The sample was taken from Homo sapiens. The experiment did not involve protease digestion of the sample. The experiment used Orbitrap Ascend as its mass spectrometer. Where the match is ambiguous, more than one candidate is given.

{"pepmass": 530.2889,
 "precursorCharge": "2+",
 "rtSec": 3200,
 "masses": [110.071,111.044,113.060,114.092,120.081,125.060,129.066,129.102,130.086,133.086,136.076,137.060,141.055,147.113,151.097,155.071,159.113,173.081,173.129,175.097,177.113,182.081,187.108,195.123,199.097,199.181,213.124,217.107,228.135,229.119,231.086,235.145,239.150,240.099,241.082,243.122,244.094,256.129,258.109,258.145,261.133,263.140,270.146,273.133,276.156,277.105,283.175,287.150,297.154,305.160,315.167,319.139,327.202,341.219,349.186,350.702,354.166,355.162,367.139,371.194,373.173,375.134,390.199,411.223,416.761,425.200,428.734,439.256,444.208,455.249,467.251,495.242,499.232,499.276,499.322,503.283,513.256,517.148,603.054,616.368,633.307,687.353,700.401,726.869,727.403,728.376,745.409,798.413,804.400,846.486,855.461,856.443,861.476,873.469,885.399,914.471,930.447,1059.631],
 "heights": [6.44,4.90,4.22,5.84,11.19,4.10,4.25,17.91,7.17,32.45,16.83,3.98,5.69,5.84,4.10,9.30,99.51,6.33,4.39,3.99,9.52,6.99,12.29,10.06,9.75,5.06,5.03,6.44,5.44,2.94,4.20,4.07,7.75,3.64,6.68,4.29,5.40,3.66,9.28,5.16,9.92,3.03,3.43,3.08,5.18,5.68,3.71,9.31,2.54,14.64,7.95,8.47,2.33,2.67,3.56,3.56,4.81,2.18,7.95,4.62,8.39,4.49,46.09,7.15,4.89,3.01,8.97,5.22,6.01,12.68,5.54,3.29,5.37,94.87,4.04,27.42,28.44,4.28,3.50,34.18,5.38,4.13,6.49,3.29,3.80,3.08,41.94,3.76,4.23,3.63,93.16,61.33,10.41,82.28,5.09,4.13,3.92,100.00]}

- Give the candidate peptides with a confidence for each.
  SVQELINEK - near certain, 99%

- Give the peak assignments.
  {"a(2)": 159.11, "y(7)-H2O": 855.46, "y(7)": 873.47, "y(7)-NH3": 856.44, "y(3)": 390.20, "y(6)": 745.41, "y(5)": 616.37, "y(4)": 503.28, "y(1)-H2O": 129.10, "b(2)": 187.11, "internal QE": 258.11, "y(3)-NH3": 373.17, "b(3)": 315.17, "y(1)-NH3": 130.09, "b(4)": 444.21, "y(1)": 147.11, "internal VQ": 228.14, "internal NE": 244.09, "y(2)": 276.16, "y(2)-H2O": 258.15, "internal QEL": 371.19, "y(6)-H2O": 727.40, "internal QE-H2O": 240.10, "y(6)-NH3": 728.38, "internal LIN": 341.22, "b(3)-H2O": 297.15}

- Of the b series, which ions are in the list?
  b2, b3 and b4.